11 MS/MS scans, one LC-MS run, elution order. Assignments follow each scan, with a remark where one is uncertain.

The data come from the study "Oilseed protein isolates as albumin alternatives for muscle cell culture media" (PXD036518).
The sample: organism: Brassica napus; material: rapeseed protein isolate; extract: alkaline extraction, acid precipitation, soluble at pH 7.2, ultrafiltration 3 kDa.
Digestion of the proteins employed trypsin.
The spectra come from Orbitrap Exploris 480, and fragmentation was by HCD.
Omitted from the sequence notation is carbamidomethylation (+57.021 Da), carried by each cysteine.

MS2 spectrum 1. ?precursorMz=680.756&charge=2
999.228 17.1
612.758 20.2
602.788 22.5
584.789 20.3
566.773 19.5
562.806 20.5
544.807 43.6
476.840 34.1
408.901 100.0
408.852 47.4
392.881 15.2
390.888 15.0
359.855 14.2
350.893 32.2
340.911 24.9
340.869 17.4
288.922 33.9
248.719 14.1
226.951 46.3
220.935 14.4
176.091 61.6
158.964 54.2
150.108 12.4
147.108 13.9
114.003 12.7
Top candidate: no reliable match

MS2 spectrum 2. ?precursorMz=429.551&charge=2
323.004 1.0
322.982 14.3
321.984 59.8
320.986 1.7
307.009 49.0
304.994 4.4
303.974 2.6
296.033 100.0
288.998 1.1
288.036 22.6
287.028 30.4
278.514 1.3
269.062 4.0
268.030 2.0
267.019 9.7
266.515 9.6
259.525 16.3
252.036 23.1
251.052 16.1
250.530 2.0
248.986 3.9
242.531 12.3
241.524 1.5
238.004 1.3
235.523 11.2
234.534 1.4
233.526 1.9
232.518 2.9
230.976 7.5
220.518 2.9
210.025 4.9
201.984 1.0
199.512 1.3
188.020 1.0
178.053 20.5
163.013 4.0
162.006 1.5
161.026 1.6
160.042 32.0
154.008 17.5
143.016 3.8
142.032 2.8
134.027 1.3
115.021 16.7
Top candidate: unassigned

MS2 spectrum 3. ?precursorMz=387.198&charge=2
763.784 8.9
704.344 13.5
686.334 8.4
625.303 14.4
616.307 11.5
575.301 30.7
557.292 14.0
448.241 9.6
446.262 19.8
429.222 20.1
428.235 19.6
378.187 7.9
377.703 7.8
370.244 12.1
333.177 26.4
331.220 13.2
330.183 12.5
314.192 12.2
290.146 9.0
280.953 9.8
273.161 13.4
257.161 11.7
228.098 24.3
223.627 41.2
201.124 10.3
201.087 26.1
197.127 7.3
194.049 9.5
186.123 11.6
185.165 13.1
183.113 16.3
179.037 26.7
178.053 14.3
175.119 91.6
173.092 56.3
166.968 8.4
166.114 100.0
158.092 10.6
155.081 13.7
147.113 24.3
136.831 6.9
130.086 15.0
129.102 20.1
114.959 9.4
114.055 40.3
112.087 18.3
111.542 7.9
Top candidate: unassigned

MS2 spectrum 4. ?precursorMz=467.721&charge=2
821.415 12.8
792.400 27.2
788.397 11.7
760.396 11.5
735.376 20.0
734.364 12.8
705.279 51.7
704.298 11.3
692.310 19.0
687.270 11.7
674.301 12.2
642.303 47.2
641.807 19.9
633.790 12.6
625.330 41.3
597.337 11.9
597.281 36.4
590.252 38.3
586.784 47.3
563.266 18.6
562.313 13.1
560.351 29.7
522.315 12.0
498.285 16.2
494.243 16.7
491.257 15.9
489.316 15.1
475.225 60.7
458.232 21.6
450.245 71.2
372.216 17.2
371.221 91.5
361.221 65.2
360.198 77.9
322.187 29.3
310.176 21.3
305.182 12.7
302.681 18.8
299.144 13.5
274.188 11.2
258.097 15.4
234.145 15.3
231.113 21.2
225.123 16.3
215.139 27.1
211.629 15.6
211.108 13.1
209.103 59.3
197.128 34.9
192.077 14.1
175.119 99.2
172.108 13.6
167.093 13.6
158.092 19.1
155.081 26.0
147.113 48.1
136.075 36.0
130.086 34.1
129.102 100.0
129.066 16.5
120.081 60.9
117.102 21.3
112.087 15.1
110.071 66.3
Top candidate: ELEEEASK (prob. 90%)
Chemical formula: C38H63N9O18
Share of listed intensity explained: 19%
Bond coverage: 5 of 7
Residues the ladder does not order: E1-L2
What each peak is: 129.102 [y1-H2O] | 209.103 [y4-NH3++] | 147.113 [y1] | 130.086 [y1-NH3] | 215.139 [a2] | 692.310 [y6] | 563.266 [y5] | 225.123 [b2-H2O] | 234.145 [y2] | 305.182 [y3] | 674.301 [y6-H2O]
Apparently also in the isolation window: AHIQM(ox)VNDNGQR, 3+, precursor 466.89. Ions: 175.119 [y1] | 322.187 [b3] | 360.198 [y3] | 450.245 [b4] | 597.281 [b5]

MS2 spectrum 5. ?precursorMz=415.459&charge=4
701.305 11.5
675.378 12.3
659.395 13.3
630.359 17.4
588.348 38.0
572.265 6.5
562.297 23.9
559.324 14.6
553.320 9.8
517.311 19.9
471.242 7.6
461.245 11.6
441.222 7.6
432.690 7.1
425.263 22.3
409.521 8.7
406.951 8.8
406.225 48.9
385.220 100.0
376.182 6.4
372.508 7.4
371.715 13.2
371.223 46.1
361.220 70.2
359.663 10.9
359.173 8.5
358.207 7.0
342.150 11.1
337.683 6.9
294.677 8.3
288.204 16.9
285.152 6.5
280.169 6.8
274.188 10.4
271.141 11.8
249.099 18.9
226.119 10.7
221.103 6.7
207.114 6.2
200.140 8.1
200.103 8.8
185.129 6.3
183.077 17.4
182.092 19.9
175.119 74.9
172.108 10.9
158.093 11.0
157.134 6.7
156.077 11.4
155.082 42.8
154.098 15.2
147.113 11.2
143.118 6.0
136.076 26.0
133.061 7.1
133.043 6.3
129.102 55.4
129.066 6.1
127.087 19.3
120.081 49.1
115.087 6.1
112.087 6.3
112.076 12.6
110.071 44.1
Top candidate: unknown

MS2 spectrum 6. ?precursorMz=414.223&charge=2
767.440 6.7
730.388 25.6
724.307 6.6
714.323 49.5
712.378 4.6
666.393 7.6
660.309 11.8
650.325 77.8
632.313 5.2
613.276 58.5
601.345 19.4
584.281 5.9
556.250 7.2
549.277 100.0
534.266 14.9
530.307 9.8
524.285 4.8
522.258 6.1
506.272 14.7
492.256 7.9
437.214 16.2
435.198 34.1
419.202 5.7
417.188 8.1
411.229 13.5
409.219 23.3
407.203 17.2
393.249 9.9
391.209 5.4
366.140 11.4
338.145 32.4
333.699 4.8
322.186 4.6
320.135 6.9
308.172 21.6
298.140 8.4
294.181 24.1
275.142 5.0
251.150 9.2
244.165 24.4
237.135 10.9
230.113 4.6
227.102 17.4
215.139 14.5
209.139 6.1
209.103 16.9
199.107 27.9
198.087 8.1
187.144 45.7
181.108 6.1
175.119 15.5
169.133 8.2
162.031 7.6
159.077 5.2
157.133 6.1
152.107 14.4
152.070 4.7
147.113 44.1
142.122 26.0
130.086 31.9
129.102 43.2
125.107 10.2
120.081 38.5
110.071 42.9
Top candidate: HLADFPK (prob. 75%)
What each peak is: 147.113 [y1] | 129.102 [y1-H2O] | 110.071 [imm. H] | 120.081 [imm. F] | 130.086 [y1-NH3] | 244.165 [y2] | 409.219 [a4] | 437.214 [b4] | 251.150 [b2] | 584.281 [b5] | 419.202 [b4-H2O] | 322.186 [b3]

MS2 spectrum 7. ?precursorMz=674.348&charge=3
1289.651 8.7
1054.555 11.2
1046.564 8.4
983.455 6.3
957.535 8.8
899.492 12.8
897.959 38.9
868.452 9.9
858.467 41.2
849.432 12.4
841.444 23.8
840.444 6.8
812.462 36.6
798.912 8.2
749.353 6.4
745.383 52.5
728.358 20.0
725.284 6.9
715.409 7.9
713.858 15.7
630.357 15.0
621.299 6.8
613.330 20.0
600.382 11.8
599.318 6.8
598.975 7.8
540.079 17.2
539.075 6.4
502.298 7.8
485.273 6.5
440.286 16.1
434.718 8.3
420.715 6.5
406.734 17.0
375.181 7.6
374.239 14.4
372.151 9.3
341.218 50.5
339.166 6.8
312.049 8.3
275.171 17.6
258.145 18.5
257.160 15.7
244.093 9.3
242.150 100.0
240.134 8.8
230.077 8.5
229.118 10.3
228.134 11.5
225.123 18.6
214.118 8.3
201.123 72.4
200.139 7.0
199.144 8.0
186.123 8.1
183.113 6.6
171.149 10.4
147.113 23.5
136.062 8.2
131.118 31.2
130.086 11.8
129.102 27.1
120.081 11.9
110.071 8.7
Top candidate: QLVVSEDPKLYSPSSM(ox)PK (prob. 40%)
What each peak is: 242.150 [b2] | 341.218 [b3] | 129.102 [y1-H2O] | 147.113 [y1] | 225.123 [b2-NH3] | 440.286 [b4] | 130.086 [y1-NH3] | 375.181 [y7++] | 749.353 [y7]

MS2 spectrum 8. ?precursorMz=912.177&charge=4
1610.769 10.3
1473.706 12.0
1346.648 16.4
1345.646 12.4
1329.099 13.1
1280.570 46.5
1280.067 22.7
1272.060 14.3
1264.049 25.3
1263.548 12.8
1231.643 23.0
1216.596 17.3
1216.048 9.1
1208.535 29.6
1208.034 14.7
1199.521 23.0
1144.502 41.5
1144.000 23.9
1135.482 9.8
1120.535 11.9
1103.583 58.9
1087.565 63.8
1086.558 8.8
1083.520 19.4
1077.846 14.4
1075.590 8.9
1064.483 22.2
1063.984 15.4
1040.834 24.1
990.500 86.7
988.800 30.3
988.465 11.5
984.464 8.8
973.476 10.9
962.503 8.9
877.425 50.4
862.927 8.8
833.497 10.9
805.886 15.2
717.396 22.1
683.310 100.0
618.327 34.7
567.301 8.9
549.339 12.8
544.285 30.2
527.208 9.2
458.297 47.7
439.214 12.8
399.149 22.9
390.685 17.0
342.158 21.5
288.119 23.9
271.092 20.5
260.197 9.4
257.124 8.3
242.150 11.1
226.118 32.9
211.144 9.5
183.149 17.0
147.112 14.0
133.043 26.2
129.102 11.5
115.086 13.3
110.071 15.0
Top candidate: no reliable match

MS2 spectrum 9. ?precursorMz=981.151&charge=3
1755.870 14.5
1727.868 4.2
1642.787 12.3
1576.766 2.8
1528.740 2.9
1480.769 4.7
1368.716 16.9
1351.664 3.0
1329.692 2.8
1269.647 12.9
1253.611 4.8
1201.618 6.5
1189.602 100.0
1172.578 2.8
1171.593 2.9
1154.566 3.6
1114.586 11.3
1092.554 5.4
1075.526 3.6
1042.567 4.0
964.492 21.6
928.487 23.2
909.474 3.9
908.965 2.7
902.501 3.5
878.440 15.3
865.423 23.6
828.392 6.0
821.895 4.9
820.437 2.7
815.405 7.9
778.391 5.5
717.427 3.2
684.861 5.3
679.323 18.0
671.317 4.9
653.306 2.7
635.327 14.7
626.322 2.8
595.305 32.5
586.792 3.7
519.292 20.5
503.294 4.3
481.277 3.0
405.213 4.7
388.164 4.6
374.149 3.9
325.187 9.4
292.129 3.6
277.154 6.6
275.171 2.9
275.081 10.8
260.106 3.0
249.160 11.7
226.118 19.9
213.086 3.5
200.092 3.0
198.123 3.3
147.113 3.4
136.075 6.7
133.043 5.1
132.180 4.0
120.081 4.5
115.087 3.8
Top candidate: no peptide assigned

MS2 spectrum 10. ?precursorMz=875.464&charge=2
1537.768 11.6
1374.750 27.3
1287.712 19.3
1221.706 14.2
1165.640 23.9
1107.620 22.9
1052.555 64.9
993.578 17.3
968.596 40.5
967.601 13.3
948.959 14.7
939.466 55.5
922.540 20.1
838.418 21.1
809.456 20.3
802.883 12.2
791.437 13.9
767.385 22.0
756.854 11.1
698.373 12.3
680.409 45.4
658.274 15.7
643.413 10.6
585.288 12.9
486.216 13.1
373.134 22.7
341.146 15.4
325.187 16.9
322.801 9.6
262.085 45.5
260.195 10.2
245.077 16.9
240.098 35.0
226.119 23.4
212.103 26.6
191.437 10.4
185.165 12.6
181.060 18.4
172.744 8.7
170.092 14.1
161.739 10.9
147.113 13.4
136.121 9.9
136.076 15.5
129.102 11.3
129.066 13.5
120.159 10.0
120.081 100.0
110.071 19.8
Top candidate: LVDEQIITAGFVSMAR (prob. 90%)
Chemical formula: C77H128N20O24S
Share of listed intensity explained: 36%
Bond coverage: 6 of 15
Residues the ladder does not order: L1-V2, D3-Q5, G10-R16
What each peak is: 120.081 [imm. F] | 1052.555 [y10] | 939.466 [y9] | 1165.640 [y11] | 373.134 [int. DEQ] | 767.385 [y7] | 838.418 [y8] | 486.216 [int. DEQI] | 585.288 [b5] | 185.165 [a2] | 698.373 [b6] | 1537.768 [y14]

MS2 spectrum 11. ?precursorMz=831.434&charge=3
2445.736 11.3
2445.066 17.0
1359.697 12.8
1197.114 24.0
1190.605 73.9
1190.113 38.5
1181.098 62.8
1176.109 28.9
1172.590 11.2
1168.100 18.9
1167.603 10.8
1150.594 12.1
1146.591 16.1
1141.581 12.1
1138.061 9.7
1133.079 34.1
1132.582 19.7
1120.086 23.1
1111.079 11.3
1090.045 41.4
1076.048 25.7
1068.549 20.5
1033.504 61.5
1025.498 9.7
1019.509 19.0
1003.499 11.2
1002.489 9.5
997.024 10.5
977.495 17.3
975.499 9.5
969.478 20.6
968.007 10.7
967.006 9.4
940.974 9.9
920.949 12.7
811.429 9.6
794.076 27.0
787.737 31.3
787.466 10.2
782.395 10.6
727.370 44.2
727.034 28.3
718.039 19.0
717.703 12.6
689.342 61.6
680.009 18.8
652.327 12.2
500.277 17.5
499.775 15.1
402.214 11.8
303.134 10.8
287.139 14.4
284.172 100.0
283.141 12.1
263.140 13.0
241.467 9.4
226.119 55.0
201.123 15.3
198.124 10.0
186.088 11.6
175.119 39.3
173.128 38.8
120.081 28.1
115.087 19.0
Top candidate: unassigned